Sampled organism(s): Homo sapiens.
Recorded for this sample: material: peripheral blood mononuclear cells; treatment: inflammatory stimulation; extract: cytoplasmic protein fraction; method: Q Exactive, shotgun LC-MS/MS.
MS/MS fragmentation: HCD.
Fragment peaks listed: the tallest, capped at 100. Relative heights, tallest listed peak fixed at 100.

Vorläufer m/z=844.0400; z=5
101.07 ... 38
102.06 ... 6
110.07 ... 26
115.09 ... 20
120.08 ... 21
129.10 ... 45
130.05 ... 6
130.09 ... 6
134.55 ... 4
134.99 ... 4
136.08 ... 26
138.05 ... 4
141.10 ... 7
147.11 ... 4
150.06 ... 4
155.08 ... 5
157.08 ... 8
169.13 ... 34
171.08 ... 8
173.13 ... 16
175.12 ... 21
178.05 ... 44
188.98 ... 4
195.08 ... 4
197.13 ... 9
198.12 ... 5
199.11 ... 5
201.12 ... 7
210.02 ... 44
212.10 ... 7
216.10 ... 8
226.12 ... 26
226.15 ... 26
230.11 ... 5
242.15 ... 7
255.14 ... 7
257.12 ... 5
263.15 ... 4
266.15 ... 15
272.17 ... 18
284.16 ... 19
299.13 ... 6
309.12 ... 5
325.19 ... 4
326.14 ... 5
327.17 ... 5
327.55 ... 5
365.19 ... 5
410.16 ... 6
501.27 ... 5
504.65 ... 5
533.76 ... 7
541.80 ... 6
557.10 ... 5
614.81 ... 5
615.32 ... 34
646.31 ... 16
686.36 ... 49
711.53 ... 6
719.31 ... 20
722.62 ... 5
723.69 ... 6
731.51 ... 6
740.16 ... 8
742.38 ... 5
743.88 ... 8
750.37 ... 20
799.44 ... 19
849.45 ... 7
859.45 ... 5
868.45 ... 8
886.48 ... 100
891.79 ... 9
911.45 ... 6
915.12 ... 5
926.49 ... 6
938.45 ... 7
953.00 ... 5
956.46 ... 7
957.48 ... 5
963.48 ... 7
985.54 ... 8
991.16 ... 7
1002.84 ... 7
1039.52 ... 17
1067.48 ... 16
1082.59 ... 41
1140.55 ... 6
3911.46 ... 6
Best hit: QSQTQFHVQPQPQPKPQVQLHVQSQTQPVSLANTQPR at M+1, probability 0.20; else QSQTQFHVQPQPQPKPQVQLHVQSQ(deam)TQPVSLANTQPR, probability 0.10; else QSQTQFHVQ(deam)PQPQPKPQVQLHVQSQTQPVSLANTQPR, probability 0.10; else QSQTQFHVQPQPQPKPQVQ(deam)LHVQSQTQPVSLANTQPR, probability 0.10
Peaks accounted for for the first candidate: 886.48 [y8]; 686.36 [y6]; 1082.59 [y10]; 101.07 [a1]; 169.13 [int. PV-CO]; 615.32 [y5]; 226.12 [int. QP]; 110.07 [immonium H]; 226.15 [int. PK]; 175.12 [y1]; 120.08 [immonium F]; 284.16 [int. PVS]; 799.44 [y7]; 272.17 [y2]; 173.13 [int. SL-CO]; 1067.48 [b9-NH3]; 646.31 [b11-H2O^2+]; 266.15 [int. PVS-H2O]; 197.13 [int. PV]; 216.10 [b2]; 985.54 [y9]; 868.45 [y8-H2O]; 938.45 [b8-H2O]; 242.15 [int. QL]; 212.10 [int. QT-H2O]; 201.12 [int. SL]; 956.46 [b8]; 255.14 [y2-NH3]; 533.76 [b9-H2O^2+]; 541.80 [y10^2+]; 198.12 [int. QP-CO]; 501.27 [y4]; 230.11 [int. QT]; 365.19 [int. HVQ]; 326.14 [b3-H2O]; 327.17 [int. TQP]; 325.19 [int. VQP]